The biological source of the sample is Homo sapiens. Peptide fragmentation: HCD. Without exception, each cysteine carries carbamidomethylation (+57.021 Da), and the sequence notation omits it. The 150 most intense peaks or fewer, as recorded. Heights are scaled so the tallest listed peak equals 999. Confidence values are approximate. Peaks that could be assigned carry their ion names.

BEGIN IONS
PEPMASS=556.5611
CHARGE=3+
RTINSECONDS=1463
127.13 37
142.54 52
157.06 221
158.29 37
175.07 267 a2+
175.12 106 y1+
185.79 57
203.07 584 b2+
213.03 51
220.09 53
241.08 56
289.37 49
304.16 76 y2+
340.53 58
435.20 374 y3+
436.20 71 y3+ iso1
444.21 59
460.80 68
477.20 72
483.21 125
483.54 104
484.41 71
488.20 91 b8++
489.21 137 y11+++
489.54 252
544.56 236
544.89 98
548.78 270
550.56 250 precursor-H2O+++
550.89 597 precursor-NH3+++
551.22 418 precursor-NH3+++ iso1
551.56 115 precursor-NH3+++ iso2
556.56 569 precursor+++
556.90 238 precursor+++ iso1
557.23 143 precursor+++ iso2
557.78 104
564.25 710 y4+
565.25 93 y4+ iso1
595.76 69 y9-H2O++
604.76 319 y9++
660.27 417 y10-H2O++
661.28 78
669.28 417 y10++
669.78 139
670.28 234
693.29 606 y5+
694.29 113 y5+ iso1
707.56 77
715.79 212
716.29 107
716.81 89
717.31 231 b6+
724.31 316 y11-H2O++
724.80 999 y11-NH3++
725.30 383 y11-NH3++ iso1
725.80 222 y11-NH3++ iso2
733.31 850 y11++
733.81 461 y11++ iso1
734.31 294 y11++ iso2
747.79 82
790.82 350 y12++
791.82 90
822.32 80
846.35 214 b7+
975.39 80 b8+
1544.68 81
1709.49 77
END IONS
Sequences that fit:
  SDQEKEEEEEMER (confidence 99%)
Calculated mass: 1666.6628 Da
Intensity explained: 76%
Bonds covered: 11 of 12
Protein: Calcipressin-1 (RCAN1, P53805)
Position in protein: 218-230
Observed mass: 1666.661 Da
Order not shown by the fragments: K5-E6